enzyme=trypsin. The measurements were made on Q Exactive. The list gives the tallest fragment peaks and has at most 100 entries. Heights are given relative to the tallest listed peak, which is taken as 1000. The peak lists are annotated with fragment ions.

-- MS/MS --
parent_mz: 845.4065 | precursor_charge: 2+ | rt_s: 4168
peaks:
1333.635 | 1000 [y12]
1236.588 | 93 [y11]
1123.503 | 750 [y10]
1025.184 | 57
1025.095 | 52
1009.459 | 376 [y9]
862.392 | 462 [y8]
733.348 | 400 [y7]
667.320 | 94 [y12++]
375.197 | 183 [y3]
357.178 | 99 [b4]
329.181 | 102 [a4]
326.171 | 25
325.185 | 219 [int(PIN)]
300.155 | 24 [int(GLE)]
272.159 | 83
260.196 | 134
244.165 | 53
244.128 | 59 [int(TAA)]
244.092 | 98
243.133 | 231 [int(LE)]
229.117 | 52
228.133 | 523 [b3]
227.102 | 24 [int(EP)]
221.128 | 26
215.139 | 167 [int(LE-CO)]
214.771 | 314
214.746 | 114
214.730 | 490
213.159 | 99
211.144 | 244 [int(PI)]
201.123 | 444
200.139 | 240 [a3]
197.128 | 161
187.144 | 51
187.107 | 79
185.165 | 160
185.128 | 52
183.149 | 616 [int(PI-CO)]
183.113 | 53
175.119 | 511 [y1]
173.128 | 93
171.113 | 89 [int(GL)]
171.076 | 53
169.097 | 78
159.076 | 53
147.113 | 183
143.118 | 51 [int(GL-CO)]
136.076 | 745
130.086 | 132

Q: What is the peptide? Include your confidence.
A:
1) GGLEPINFQ[Deamidated]TAADQ[Deamidated]AR	near certain, 99%